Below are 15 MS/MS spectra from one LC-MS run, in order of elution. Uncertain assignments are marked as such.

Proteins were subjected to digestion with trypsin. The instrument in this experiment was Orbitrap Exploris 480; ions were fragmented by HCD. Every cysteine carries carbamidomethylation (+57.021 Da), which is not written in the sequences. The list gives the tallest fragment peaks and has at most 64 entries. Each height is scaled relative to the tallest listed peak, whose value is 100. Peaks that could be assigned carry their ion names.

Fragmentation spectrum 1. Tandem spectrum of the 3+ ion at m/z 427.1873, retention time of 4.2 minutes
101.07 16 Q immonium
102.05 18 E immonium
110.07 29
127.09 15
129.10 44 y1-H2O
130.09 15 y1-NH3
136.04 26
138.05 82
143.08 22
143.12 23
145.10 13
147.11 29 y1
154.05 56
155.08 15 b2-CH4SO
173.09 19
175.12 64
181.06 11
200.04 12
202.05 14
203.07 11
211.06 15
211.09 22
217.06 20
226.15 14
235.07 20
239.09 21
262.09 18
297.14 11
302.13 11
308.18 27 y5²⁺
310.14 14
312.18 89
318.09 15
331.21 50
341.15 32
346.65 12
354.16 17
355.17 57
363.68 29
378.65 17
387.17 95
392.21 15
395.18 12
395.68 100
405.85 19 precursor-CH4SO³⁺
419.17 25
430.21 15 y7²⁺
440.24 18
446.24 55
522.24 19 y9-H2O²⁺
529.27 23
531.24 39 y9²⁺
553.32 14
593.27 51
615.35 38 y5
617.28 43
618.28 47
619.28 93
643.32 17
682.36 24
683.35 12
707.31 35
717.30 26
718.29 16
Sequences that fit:
#1 AM[Oxidation]SDDEPKQDK (90%)
Likely also present: M[Oxidation]NM[Oxidation]DGVR, 2+, precursor 427.68. Ions: y1 175.12, b2 262.09, y3 331.21, y4 446.24, y5 593.27, y6 707.31

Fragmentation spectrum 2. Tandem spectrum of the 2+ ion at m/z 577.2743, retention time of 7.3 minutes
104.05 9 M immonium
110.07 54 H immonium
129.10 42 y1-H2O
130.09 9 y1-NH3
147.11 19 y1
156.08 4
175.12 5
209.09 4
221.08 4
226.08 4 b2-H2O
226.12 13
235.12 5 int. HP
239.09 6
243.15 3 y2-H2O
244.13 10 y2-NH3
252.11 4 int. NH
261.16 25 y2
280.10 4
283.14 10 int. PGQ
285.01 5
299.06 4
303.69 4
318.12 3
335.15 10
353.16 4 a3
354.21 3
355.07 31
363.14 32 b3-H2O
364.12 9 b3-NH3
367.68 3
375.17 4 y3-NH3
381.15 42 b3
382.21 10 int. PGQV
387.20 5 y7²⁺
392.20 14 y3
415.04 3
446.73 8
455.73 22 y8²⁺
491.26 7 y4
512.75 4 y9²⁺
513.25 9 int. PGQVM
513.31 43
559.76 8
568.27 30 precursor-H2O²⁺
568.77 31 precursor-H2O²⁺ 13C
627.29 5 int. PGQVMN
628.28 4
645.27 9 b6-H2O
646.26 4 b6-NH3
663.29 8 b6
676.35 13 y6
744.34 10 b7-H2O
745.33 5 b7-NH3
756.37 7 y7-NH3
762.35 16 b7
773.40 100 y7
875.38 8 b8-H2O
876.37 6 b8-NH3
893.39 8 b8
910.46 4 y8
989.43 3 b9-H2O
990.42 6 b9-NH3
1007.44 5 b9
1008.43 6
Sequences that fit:
#1 ENHPGQVMNK (99%)

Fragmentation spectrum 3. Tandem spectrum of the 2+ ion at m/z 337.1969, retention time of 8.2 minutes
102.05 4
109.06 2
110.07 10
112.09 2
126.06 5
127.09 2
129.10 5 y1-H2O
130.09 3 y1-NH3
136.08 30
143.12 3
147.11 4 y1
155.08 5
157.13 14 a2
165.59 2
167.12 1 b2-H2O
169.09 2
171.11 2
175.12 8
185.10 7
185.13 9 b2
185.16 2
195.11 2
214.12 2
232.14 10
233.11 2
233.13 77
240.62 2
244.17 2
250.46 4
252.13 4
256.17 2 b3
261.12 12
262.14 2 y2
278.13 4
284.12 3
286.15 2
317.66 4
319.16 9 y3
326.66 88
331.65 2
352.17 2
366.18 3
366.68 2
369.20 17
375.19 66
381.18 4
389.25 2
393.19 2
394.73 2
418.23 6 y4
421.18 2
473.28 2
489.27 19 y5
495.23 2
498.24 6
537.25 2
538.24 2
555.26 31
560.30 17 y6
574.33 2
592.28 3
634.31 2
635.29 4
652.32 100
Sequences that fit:
#1 LAAVGDK (90%)

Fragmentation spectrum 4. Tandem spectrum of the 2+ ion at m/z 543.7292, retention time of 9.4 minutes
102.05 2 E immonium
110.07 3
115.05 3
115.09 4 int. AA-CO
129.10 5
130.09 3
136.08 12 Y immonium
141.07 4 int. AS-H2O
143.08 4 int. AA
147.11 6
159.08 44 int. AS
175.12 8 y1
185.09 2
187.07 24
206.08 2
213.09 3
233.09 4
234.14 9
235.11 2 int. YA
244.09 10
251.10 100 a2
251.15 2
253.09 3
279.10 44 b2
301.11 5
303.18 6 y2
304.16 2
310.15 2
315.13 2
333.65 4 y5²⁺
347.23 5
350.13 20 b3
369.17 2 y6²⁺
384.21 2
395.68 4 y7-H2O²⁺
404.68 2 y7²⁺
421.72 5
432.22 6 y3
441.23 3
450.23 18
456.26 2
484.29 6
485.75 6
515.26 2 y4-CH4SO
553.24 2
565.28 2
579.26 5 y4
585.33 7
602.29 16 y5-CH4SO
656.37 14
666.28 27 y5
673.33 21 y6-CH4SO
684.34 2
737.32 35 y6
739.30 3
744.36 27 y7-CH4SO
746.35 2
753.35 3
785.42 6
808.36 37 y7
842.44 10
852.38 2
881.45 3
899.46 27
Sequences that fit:
#1 DYAASM[Oxidation]EQR (99%)
Likely also present: DAGGEATHLSK, 2+, precursor 543.26. Ions: y1 147.11, b2 187.07, y2 234.14, b3 244.09, b4 301.11, y3 347.23, y4 484.29, y5 585.33, y6 656.37, b8 739.30, y7 785.42, y8 842.44, b9 852.38, y9 899.46

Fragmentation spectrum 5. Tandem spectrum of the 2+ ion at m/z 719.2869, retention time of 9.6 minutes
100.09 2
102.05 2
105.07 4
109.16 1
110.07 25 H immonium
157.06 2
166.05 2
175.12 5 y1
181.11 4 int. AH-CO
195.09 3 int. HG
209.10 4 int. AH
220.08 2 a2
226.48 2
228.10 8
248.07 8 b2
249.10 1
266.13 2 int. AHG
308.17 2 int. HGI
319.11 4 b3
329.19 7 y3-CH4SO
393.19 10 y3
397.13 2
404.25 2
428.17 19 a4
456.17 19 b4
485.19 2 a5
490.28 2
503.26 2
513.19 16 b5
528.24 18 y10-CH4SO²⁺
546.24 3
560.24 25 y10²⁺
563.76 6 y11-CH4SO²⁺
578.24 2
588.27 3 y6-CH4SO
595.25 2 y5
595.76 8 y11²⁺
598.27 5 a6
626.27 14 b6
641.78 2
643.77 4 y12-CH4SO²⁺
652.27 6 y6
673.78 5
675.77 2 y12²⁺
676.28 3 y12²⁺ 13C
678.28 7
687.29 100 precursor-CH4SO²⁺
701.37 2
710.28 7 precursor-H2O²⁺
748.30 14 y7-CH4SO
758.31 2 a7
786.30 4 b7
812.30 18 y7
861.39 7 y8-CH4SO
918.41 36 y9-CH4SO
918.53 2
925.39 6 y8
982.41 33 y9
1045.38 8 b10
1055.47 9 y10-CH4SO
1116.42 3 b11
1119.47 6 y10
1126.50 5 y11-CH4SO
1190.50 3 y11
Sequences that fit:
#1 SCAHGICGSDAM[Oxidation]R (99%)

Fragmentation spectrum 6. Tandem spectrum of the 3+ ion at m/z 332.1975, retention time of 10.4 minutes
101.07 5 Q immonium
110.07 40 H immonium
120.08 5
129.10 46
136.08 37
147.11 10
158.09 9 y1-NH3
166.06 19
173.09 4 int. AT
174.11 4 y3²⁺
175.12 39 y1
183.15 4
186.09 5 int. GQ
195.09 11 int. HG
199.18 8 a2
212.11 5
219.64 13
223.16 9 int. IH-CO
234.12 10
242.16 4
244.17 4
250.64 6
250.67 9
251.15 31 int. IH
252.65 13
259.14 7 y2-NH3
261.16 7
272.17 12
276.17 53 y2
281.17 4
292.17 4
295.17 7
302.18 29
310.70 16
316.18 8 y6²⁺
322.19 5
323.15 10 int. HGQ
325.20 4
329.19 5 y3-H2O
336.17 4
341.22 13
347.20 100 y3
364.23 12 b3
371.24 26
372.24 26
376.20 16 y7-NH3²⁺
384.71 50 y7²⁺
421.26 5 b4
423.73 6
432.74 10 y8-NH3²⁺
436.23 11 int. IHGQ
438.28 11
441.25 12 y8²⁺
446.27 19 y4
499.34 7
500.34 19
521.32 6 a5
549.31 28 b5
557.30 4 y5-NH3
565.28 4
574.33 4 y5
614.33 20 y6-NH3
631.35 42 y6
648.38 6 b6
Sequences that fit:
#1 LIHGQVATR (99%)

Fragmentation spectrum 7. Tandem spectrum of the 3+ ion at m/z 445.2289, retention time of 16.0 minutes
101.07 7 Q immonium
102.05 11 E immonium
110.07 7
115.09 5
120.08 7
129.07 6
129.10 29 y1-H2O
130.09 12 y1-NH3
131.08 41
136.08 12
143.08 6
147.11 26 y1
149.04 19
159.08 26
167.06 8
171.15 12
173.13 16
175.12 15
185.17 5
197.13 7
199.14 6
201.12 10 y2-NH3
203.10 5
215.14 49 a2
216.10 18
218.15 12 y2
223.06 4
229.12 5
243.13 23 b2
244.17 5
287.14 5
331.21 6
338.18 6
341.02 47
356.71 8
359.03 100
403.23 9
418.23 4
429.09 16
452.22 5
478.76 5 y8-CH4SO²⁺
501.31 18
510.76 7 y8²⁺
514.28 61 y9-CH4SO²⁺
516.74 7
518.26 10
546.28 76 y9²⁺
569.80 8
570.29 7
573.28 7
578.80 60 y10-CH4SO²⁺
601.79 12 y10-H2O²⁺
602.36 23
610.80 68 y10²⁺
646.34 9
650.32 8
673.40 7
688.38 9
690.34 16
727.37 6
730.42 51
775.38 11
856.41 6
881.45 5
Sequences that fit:
#1 LEALREEQM[Oxidation]AK (99%)

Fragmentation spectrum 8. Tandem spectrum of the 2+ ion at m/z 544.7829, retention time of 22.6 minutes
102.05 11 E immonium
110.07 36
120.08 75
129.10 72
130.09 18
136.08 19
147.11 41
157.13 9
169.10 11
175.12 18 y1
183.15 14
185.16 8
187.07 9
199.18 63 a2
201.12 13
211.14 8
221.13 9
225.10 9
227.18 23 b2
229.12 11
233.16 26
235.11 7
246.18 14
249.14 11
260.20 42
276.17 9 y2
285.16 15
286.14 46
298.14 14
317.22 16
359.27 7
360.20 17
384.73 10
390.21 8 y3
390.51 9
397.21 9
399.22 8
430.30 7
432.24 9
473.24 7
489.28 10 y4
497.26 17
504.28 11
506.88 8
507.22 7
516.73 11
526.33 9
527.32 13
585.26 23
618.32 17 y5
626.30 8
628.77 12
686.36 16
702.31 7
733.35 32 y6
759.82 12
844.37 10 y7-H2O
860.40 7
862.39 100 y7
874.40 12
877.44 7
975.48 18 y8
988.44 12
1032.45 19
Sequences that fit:
#1 LLEDEVNTR (99%)

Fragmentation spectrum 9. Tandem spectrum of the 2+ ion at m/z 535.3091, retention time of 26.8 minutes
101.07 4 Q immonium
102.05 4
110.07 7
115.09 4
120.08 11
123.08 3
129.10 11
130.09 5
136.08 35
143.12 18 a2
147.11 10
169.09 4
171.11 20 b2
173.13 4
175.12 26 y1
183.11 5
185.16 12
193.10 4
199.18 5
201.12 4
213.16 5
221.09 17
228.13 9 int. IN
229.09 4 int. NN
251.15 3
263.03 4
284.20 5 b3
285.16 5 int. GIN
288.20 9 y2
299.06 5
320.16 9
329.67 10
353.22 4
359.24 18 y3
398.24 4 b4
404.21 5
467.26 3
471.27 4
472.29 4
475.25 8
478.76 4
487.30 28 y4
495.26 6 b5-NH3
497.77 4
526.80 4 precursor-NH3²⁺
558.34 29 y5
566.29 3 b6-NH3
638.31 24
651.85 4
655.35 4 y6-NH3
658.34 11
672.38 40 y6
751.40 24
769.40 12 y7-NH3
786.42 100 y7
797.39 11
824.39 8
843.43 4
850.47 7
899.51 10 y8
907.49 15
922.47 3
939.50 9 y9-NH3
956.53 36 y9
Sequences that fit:
#1 LGINNAQAIR (99%)

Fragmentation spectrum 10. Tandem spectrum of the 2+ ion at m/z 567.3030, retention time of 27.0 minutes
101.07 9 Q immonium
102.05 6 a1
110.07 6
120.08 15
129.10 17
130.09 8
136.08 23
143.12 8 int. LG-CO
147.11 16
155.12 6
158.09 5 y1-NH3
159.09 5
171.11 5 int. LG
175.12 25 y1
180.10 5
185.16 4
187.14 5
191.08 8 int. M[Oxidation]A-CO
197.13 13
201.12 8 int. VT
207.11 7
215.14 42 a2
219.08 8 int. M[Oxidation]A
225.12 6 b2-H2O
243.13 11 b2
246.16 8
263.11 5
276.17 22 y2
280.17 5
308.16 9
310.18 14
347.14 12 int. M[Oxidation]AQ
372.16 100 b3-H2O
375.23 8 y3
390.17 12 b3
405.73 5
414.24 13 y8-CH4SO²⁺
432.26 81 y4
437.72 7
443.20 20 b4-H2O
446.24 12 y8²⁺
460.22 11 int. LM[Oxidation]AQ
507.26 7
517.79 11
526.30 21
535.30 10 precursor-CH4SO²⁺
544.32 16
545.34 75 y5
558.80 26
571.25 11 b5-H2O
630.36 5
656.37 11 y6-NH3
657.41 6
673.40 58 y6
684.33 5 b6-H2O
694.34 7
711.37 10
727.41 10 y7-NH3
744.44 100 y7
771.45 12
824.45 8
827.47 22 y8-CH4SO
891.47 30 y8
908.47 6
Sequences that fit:
#1 ELM[Oxidation]AQLGVTR (99%)

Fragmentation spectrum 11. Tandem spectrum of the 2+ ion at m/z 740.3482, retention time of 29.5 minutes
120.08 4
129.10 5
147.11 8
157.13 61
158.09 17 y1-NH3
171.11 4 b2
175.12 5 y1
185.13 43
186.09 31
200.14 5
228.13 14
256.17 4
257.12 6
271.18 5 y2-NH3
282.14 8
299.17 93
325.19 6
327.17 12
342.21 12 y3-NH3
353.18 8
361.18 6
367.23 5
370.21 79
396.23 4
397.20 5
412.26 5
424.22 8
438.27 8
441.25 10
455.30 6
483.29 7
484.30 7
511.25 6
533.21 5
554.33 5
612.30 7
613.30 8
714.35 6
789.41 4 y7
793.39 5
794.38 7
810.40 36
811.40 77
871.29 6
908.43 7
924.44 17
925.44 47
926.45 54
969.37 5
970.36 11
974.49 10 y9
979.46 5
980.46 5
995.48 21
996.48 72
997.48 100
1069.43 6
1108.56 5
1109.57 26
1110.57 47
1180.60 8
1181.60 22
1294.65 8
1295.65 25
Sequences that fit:
#1 VAMGM[Oxidation]GQEDVSALR (80%)
#2 VAM[Oxidation]GMGQEDVSALR (10%)
Same sequence; the site is what is uncertain.
Likely also present: AINALANPTTNSYK, 2+, precursor 739.39. Ions: y1 147.11, b2 185.13, b3 299.17, b4 370.21, b5 483.29, y4 511.25, b6 554.33, y5 612.30, y7 810.40, y8 924.44, y9 995.48, y10 1108.56

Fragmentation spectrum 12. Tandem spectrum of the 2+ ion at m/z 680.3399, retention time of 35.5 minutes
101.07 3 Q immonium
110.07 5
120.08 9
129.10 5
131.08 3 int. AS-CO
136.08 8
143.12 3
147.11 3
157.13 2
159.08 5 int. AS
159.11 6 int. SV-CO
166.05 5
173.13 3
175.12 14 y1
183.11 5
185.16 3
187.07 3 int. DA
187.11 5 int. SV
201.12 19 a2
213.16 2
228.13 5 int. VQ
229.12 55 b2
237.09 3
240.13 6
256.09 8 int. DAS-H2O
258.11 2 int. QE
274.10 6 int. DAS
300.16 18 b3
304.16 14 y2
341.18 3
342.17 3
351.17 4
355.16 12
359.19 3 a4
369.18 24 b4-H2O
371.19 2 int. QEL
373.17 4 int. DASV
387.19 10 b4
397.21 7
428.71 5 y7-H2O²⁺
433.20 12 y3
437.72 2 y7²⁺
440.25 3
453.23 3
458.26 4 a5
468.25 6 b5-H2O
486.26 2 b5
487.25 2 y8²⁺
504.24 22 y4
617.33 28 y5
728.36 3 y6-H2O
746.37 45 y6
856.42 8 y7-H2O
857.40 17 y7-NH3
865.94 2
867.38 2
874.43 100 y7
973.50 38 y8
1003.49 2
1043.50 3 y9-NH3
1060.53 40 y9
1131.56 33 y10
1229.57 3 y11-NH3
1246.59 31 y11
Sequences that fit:
#1 IDASVQELAEER (99%)

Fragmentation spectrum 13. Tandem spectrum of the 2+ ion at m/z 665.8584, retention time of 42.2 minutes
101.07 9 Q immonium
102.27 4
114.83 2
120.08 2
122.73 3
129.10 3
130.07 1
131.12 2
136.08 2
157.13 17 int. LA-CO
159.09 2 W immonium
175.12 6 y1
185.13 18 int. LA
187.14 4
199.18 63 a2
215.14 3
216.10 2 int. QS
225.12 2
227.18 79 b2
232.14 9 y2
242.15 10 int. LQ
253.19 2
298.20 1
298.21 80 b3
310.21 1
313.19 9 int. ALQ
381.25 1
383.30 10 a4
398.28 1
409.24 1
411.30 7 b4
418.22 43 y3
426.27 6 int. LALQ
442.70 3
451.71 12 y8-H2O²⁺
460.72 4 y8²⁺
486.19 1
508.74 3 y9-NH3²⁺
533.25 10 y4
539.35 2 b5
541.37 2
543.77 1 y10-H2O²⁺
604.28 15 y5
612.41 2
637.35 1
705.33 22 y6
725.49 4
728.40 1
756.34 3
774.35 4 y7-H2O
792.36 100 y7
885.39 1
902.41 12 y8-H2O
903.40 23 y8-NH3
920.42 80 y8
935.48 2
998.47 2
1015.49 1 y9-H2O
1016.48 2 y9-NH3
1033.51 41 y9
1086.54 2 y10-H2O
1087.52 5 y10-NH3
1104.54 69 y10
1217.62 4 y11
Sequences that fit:
#1 LLALQSTADWGR (99%)

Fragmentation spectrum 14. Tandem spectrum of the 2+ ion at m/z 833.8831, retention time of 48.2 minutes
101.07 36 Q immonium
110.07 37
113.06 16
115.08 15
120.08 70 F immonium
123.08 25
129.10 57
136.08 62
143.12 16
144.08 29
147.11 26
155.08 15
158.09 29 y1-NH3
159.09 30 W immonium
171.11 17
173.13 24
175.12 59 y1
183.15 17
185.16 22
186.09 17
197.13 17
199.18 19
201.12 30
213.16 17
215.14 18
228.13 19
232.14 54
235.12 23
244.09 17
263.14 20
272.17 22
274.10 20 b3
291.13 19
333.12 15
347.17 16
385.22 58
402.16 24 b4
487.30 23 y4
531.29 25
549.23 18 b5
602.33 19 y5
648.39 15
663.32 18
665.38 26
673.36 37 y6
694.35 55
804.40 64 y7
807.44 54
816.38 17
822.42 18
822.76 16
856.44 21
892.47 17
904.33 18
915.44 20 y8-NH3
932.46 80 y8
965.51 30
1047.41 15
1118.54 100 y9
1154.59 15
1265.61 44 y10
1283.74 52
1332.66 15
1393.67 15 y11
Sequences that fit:
#1 TGDQFWQMADQLAR (99%)

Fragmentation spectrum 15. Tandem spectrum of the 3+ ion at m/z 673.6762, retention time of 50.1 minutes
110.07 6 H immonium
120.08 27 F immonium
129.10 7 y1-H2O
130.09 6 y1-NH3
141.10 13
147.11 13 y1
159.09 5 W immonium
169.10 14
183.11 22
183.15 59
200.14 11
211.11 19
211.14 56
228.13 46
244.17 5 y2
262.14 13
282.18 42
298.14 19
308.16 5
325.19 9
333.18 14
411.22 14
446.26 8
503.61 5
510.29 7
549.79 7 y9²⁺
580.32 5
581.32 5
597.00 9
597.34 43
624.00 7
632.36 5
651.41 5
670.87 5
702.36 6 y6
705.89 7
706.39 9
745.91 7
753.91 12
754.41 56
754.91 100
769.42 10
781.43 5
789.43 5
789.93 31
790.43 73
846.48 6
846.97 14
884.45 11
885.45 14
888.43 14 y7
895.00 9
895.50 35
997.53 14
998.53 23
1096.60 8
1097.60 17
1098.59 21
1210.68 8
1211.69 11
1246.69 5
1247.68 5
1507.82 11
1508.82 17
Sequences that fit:
#1 QAQDLAFFPIWSYAHPK (90%)
Likely also present: INPLAPAELVIDHSVIADK, 3+, precursor 672.38. Ions: b2 228.13, y2 262.14, b3 325.19, y3 333.18, y4 446.26, y6 632.36, y7 769.42, y8 884.45, y9 997.53, y10 1096.60